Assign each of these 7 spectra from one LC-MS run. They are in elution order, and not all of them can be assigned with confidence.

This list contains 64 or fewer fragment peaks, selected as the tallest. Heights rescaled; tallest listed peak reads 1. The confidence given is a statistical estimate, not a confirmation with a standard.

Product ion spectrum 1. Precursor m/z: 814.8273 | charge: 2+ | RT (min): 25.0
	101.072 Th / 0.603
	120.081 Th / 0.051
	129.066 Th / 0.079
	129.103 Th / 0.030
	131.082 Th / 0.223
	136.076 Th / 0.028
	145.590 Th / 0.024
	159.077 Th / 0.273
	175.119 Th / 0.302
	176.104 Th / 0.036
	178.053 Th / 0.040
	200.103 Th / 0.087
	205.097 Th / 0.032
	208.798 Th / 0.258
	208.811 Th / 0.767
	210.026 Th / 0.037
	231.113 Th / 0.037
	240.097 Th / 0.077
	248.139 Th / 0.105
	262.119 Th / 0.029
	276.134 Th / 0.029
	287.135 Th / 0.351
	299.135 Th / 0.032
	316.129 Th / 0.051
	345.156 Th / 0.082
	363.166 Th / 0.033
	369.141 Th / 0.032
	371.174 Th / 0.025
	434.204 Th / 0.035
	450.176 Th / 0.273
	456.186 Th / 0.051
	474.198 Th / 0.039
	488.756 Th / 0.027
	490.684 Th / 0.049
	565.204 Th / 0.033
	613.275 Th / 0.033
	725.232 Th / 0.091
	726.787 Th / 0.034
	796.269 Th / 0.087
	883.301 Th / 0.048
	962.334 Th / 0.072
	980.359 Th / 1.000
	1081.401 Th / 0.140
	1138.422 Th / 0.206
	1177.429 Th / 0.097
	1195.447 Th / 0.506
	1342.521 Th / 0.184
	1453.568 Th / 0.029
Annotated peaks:
imm(Q)	101.072
imm(F)	120.081
a2	131.082
b2	159.077
y1	175.119
AQ internal	200.103
FG internal	205.097
QF-28 internal	248.139
FGG internal	262.119
QF internal	276.134
b3	287.135
FGGT internal	363.166
b4	434.204
y3	450.176
b5-17	474.198
y8^2	490.684
y4	565.204
y5	725.232
y13-18^2	726.787
y6	796.269
y7	883.301
y8-18	962.334
y8	980.359
y9	1081.401
y10	1138.422
y11-18	1177.429
y11	1195.447
y12	1342.521
y13-17	1453.568
Leading candidate: SAQFGGTPSAC[Carbamidomethyl]DC[Carbamidomethyl]DR - 99%
Formula: C63H97N21O26S2
Monoisotopic mass: 1627.6355 Da
Precursor mass error: +2.8 ppm
Backbone bonds with an ion: 12 of 14

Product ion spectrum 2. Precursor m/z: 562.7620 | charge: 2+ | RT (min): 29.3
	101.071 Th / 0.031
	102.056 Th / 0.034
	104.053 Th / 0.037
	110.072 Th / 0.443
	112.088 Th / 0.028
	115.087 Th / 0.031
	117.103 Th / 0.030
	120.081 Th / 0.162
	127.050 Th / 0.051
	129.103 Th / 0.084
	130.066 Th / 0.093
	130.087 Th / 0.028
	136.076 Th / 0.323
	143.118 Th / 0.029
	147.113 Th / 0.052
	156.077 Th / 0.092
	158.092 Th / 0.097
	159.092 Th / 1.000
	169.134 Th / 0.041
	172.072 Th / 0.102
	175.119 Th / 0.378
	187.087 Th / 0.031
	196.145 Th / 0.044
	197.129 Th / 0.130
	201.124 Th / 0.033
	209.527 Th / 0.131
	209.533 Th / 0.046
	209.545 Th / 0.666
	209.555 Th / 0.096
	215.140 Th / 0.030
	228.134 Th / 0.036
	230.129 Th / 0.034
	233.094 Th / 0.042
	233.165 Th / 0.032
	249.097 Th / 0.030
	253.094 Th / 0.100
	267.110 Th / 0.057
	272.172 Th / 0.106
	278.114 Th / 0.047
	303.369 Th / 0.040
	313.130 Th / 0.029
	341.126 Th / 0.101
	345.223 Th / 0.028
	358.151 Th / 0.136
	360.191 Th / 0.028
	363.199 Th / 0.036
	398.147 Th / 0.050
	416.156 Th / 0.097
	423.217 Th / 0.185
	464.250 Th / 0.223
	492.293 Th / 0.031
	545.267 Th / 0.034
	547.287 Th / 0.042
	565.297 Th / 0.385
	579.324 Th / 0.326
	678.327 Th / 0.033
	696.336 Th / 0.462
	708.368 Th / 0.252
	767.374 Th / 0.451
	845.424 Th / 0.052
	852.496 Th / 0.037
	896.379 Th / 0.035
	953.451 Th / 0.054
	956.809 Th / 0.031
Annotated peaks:
imm(E)	102.056
imm(H)	110.072
imm(R-17)	112.088
imm(F)	120.081
imm(Y)	136.076
y1-17	158.092
y1	175.119
y3	345.223
b3-18	398.147
b3	416.156
y7^2	423.217
y4	492.293
y5	579.324
y6	708.368
y7	845.424
Leading candidate: YDHESFLGR via the M+1 peak - 99%
Formula: C50H70N14O16
Monoisotopic mass: 1122.5094 Da
Backbone bonds with an ion: 6 of 8

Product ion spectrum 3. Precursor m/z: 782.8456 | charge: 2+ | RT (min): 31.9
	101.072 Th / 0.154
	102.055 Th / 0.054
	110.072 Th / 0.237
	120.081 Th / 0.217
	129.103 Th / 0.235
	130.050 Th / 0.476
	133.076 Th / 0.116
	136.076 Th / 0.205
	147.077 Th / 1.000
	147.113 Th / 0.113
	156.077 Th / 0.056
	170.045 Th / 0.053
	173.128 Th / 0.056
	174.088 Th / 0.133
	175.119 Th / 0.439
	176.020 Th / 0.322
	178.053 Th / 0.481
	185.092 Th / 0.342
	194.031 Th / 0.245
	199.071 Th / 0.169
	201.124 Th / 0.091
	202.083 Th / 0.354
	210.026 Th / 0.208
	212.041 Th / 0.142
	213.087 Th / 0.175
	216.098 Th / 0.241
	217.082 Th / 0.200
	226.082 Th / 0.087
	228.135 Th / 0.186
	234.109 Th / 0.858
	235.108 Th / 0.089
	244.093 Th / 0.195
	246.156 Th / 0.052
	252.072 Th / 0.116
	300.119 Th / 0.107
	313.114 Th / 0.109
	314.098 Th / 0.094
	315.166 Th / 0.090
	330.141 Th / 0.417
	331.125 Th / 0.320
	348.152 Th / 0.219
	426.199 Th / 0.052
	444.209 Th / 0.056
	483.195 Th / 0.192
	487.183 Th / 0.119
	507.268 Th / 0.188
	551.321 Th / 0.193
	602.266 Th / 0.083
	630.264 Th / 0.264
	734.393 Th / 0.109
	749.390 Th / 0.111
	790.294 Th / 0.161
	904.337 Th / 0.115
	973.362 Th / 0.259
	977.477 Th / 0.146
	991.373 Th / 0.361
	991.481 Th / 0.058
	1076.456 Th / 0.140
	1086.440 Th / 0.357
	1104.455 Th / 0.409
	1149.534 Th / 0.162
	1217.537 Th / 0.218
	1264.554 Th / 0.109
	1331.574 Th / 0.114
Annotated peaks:
imm(E)	102.055
imm(F)	120.081
y1	175.119
a2	185.092
b2	213.087
y2	246.156
b3	300.119
y4	507.268
y6	734.393
y8	977.477
y10	1149.534
y11	1264.554
Leading candidate: DPSDGDNENINFAR via the M+1 peak - 85%
Formula: C63H94N20O27
Monoisotopic mass: 1562.6597 Da
Backbone bonds with an ion: 8 of 13

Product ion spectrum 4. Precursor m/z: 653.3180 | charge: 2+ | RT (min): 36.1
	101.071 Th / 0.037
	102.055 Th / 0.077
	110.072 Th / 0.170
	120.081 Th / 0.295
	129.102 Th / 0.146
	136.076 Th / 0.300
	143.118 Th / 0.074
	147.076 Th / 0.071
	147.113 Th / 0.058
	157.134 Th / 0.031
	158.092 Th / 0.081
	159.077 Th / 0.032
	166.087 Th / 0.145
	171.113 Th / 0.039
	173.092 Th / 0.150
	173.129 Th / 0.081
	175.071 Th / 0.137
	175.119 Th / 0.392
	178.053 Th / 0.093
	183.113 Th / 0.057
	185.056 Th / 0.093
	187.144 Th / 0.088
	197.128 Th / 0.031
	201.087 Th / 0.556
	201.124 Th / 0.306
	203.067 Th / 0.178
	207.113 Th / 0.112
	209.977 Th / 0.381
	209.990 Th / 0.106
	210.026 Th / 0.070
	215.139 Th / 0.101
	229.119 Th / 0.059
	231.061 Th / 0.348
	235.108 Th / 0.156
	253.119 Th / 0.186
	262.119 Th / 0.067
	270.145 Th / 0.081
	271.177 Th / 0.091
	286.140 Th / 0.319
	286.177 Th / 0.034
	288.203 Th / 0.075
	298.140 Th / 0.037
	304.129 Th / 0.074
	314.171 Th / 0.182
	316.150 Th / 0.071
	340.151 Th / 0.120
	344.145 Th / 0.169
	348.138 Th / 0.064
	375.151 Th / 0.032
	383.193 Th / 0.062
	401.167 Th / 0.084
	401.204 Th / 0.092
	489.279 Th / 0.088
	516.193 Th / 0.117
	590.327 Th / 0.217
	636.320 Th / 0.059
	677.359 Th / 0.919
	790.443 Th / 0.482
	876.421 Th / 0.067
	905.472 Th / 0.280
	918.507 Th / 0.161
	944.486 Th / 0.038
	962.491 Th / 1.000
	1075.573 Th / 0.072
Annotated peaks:
IG-28 internal	143.118
y1-17	158.092
IG internal	171.113
IS-28 internal	173.129
y1	175.119
IS-18 internal	183.113
IS internal	201.124
a2	203.067
DI internal	229.119
b2	231.061
y2-17	271.177
DIG internal	286.140
y2	288.203
a3	316.150
b3	344.145
b4	401.167
y4	489.279
b5	516.193
y5	590.327
y6	677.359
y7	790.443
y8	905.472
y9-18	944.486
y9	962.491
y10	1075.573
Leading candidate: DDIGN[Deamidated]ISTSNLR - 99%
Formula: C52H88N16O23
Monoisotopic mass: 1304.6208 Da
Precursor mass error: +0.5 ppm
Backbone bonds with an ion: 9 of 11
Protein: Uncharacterized protein (BOX15_Mlig008774g1, A0A267G2B0)

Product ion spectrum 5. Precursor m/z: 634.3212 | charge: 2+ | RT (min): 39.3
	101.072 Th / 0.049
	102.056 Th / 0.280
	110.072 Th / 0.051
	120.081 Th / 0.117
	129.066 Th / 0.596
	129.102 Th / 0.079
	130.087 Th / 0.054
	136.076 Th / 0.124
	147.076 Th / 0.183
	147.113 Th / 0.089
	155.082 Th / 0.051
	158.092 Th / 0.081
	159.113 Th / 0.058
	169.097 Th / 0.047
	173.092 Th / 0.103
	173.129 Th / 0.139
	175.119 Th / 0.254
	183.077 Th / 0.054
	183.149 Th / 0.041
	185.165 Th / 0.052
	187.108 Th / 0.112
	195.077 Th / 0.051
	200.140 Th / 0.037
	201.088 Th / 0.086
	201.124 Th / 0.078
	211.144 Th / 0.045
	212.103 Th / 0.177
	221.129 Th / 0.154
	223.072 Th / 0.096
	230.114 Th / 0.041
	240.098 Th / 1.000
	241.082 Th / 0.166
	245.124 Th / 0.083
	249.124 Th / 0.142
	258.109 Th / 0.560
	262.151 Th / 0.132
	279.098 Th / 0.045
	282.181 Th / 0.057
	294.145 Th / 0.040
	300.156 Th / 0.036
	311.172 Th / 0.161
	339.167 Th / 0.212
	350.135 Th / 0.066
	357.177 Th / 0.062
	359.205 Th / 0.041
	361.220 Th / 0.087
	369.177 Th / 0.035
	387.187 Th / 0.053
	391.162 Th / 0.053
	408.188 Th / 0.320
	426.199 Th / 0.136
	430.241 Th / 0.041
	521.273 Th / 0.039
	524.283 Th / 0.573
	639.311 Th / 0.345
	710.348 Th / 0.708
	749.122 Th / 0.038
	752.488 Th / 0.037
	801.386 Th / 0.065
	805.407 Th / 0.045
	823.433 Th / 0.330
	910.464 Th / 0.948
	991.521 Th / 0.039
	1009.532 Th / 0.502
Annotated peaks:
imm(Q)	101.072
a1	102.056
imm(Y)	136.076
y1-17	158.092
VS-28 internal	159.113
VS-18 internal	169.097
SL-28 internal	173.129
y1	175.119
VS internal	187.108
SL internal	201.124
a2	230.114
b2-18	240.098
b2-17	241.082
y2-17	245.124
b2	258.109
y2	262.151
DY internal	279.098
LAD internal	300.156
b3-18	339.167
ADY internal	350.135
b3	357.177
y3	361.220
SLAD internal	387.187
b4-18	426.199
y4	524.283
y5	639.311
y6	710.348
y7	823.433
y8	910.464
y9-18	991.521
y9	1009.532
Leading candidate: EQVSLADYVSR via the M+1 peak - 99%
Formula: C54H87N15O20
Monoisotopic mass: 1265.6252 Da
Backbone bonds with an ion: 9 of 10

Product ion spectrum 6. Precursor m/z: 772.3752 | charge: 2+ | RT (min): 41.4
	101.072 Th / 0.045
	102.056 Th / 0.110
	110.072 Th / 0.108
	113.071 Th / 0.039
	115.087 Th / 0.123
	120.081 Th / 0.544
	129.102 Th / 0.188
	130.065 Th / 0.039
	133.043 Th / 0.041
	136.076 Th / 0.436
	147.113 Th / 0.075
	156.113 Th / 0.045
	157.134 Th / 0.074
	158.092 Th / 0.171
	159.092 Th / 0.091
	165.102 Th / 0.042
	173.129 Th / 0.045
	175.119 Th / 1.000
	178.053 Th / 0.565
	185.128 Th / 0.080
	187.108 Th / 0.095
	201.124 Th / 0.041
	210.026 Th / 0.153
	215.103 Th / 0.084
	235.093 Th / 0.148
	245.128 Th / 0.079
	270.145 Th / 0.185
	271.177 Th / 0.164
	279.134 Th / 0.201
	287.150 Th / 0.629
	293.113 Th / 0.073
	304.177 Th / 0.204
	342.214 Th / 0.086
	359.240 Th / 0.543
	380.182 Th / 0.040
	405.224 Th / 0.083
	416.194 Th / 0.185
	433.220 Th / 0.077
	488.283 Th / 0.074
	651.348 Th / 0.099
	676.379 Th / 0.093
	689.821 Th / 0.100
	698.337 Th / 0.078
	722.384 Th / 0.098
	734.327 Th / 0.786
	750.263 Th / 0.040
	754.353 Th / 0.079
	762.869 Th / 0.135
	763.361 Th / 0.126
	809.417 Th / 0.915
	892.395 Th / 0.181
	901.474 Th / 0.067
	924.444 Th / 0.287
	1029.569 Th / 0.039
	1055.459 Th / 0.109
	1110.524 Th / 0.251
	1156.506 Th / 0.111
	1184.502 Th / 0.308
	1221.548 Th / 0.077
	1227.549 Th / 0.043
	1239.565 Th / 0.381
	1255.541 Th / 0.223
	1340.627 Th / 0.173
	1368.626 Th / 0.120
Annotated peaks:
imm(E)	102.056
imm(F)	120.081
imm(Y)	136.076
AL-28 internal	157.134
y1-17	158.092
imm(W)	159.092
y1	175.119
AL internal	185.128
y2-17	271.177
b2-17	287.150
YE internal	293.113
b2	304.177
y3-17	342.214
y3	359.240
a3	405.224
b3-17	416.194
b3	433.220
y4	488.283
y5	651.348
y11-17^2	689.821
y11^2	698.337
y6	722.384
b5	734.327
parent-18^2	762.869
parent-17^2	763.361
y7	809.417
b7	892.395
y8	924.444
b8	1055.459
y9	1110.524
a9	1156.506
b9	1184.502
y10-18	1221.548
a10	1227.549
y10	1239.565
b10	1255.541
a11	1340.627
b11	1368.626
Leading candidate: FREWDSAYEALR via the M+1 peak - 99%
Formula: C70H99N19O21
Monoisotopic mass: 1541.7263 Da
Backbone bonds with an ion: 11 of 11

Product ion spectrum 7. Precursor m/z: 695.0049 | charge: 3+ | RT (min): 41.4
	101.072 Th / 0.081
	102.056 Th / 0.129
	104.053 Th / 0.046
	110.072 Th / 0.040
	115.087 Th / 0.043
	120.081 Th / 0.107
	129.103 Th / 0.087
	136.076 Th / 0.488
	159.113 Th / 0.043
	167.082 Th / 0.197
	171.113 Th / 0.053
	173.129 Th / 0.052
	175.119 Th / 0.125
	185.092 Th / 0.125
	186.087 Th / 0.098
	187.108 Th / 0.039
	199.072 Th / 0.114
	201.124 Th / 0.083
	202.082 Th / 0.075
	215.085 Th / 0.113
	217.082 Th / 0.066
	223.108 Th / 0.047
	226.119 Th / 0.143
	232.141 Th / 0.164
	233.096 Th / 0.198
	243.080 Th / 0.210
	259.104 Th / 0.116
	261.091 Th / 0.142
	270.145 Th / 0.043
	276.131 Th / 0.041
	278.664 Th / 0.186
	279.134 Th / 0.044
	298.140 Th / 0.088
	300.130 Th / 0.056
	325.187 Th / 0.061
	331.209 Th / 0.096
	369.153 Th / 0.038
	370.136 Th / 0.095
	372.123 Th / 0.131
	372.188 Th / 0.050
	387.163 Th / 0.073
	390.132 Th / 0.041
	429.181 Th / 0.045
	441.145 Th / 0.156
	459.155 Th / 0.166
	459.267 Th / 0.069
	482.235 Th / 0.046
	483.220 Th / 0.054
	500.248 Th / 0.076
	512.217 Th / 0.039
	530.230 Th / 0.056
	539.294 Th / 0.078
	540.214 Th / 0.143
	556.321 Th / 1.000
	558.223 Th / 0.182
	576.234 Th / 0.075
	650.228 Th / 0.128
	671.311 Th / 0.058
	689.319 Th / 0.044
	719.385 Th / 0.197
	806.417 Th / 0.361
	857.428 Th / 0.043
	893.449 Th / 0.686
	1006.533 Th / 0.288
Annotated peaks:
imm(Q)	101.072
a1	102.056
imm(M)	104.053
imm(Y)	136.076
SV-28 internal	159.113
IS-28 internal	173.129
y1	175.119
GQ internal	186.087
SV internal	187.108
ES-18 internal	199.072
IS internal	201.124
SN internal	202.082
ES internal	217.082
PQ internal	226.119
y2	232.141
a2	233.096
b2-18	243.080
SNG internal	259.104
b2	261.091
y5^2	278.664
NGQ internal	300.130
PQV internal	325.187
y3	331.209
b3-18	372.123
ISNG internal	372.188
SNGQ internal	387.163
b3	390.132
b4-18	459.155
y4	459.267
y5-17	539.294
y5	556.321
b5-18	558.223
b5	576.234
b6-18	671.311
b6	689.319
y6	719.385
y7	806.417
y8	893.449
y9	1006.533
Leading candidate: EMESVISNGQLSSYPQVGR via the M+2 peak - 65%; EMESVISN[Deamidated]GQLSSYPQVGR via the M+1 peak - 30%
The extra dalton could be deamidation or an isotope peak.

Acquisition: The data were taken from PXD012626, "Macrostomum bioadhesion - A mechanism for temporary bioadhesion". The material is from Macrostomum lignano. The sample: strain: DV1; material: tail tissue; extract: deglycosylated. Protease: trypsin. Spectra were acquired by HCD fragmentation; the instrument was Q Exactive.